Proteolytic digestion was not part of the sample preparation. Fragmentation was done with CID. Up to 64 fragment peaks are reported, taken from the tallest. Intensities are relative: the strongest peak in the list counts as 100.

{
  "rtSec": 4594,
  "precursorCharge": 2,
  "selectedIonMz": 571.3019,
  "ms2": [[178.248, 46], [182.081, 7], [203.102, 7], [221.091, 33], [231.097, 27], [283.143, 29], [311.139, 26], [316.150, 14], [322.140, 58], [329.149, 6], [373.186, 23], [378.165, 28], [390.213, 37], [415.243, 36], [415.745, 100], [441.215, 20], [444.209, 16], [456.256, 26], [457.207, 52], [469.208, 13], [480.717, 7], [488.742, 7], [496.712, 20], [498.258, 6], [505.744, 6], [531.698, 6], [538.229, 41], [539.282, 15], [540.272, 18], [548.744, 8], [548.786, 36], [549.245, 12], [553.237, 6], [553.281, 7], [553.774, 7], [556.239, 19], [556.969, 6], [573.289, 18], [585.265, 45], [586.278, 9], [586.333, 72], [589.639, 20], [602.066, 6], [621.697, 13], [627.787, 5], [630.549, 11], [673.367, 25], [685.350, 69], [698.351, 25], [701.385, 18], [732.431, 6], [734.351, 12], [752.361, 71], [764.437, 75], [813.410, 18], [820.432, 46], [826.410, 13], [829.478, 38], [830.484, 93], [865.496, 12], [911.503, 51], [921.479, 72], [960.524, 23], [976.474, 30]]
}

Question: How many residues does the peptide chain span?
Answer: Residues: 9.

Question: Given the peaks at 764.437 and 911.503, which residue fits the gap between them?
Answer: The difference is 147.066, which corresponds to phenylalanine (F), residue mass 147.068.

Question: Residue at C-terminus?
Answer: Tyrosine [Y].

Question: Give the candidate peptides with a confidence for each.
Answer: TEFPIIKMY
Reliability: high

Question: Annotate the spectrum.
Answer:
182.08 → y1
441.22 → y3
764.44 → y6
911.50 → y7
456.26 → y7 2+
231.10 → b2
378.17 → b3
701.39 → b6
829.48 → b7
415.24 → b7 2+
960.52 → b8
457.21 → b4-H2O
203.10 → a2

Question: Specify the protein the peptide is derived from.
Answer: Thioredoxin domain-containing protein 16 (TXNDC16, Q9P2K2), residues 462 to 470.

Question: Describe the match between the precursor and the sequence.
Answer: The error is +0.3 ppm relative to the theoretical m/z of 571.3017.